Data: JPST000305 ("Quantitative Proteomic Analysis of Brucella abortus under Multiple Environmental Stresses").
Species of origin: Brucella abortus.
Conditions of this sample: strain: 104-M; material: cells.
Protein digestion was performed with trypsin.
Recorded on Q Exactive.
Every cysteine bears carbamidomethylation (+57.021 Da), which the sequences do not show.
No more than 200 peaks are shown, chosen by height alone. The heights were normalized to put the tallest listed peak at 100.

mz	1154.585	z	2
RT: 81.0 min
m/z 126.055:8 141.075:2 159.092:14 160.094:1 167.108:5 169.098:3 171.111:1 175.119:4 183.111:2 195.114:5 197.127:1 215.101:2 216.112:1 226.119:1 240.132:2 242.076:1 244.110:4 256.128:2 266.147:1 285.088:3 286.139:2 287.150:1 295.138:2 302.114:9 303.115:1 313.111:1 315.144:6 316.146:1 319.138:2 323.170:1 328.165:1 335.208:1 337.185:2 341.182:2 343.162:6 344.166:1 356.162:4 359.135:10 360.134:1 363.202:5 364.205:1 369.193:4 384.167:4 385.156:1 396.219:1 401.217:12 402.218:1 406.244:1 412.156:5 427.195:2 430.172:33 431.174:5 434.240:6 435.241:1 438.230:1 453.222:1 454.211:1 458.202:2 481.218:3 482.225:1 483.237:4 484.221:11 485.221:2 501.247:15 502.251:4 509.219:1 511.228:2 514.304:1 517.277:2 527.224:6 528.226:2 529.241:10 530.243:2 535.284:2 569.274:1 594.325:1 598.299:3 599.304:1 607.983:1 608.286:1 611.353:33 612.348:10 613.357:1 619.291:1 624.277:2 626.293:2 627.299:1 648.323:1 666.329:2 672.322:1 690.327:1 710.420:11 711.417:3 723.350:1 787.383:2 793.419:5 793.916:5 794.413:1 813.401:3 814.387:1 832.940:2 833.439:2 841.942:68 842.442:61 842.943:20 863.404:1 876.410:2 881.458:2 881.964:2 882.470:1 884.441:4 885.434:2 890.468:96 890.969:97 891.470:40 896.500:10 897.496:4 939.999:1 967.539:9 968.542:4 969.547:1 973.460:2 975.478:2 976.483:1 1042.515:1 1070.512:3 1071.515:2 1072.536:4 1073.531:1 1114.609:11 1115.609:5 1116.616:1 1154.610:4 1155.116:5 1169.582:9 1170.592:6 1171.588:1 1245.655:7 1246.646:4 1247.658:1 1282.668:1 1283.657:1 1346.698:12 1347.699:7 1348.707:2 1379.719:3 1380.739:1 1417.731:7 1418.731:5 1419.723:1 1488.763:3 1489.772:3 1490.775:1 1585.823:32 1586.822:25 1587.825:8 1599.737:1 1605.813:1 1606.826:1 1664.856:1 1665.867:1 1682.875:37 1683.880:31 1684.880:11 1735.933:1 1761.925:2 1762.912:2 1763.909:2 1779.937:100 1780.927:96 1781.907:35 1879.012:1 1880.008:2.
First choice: AGWDVPPPAATMFAWVPIPER
Confidence in the match: 99%
Could also be: none
Formula: C110H158N26O27S
Intensity explained: 83%
Bond coverage: 17 of 20
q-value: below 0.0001
Neutral mass: 2307.155 Da
Stretches of unproven order: A1-W3, P19-E20
Peaks accounted for:
m/z 175.119: y1
m/z 401.217: y3
m/z 514.304: y4
m/z 611.353: y5
m/z 710.420: y6
m/z 896.500: y7
m/z 967.539: y8
m/z 1114.609: y9
m/z 1245.655: y10
m/z 1346.698: y11
m/z 1417.731: y12
m/z 1488.763: y13
m/z 1585.823: y14
m/z 793.419: y14^2
m/z 1682.875: y15
m/z 841.942: y15^2
m/z 1779.937: y16
m/z 890.468: y16^2
m/z 1879.012: y17
m/z 939.999: y17^2
m/z 315.144: b3
m/z 430.172: b4
m/z 529.241: b5
m/z 626.293: b6
m/z 723.350: b7
m/z 594.325: y5-NH3
m/z 1664.856: y15-H2O
m/z 1665.867: y15-NH3
m/z 832.940: y15-H2O^2
m/z 1761.925: y16-H2O
m/z 1762.912: y16-NH3
m/z 881.458: y16-H2O^2
m/z 881.964: y16-NH3^2
m/z 511.228: b5-H2O
m/z 608.286: b6-H2O
m/z 287.150: a3
m/z 501.247: a5
m/z 598.299: a6
m/z 169.098: internal PA
m/z 195.114: internal PP
m/z 215.101: internal DV
m/z 216.112: internal GW-CO
m/z 244.110: internal GW
m/z 302.114: internal WD
m/z 337.185: internal PPAA
m/z 341.182: internal PAAT
m/z 359.135: internal GWD
m/z 363.202: internal PPPA
m/z 434.240: internal PPPAA
m/z 458.202: internal GWDV
m/z 569.274: internal PPAATM
m/z 619.291: internal PAATMF
m/z 159.092: W immonium
m/z 160.094: W immonium 13C
m/z 303.115: internal WD 13C
m/z 316.146: b3 13C
m/z 364.205: internal PPPA 13C
m/z 402.218: y3 13C
m/z 431.174: b4 13C
m/z 435.241: internal PPPAA 13C
m/z 502.251: a5 13C
m/z 530.243: b5 13C
m/z 599.304: a6 13C
m/z 627.299: b6 13C
m/z 711.417: y6 13C
m/z 793.916: y14^2 13C
m/z 794.413: y14^2 13C2
m/z 833.439: y15-H2O^2 13C
m/z 842.442: y15^2 13C
m/z 842.943: y15^2 13C2
m/z 882.470: y16-NH3^2 13C
m/z 890.969: y16^2 13C
m/z 891.470: y16^2 13C2
m/z 897.496: y7 13C
m/z 968.542: y8 13C
m/z 969.547: y8 13C2
m/z 1115.609: y9 13C
m/z 1116.616: y9 13C2
m/z 1347.699: y11 13C
m/z 1348.707: y11 13C2
m/z 1418.731: y12 13C
m/z 1419.723: y12 13C2
m/z 1489.772: y13 13C
m/z 1490.775: y13 13C2
m/z 1586.822: y14 13C
m/z 1587.825: y14 13C2
m/z 1683.880: y15 13C
m/z 1684.880: y15 13C2
m/z 1763.909: y16-NH3 13C
m/z 1780.927: y16 13C
m/z 1880.008: y17 13C